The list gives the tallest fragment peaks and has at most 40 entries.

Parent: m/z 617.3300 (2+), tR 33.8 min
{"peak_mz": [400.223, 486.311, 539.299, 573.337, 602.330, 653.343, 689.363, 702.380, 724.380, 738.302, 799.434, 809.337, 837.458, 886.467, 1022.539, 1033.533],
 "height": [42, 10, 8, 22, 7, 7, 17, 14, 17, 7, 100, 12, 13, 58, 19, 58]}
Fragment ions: 573.34 (y5) | 702.38 (y6) | 799.43 (y7) | 400.22 (y7 2+) | 886.47 (y8) | 1033.53 (y9)
Call: VTFSPESPLTR
Match confidence: 0.99
Also possible: n/a
Formula: C55H88N14O18; Calculated mass: 1232.6401 Da; Matched intensity: 72%; Cleavages seen: 5 of 10; Measured neutral mass: 1232.645 Da; Stretches of unproven order: V1-T2, S7-R11

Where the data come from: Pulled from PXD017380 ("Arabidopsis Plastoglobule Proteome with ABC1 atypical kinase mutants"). In terms of species, the sample is from Arabidopsis thaliana. Sample conditions: strain: Col-0; time: 2.5 weeks growth; medium: soil, 16 hour photoperiod. The peptides come from proteins digested with trypsin. Recorded on Q Exactive.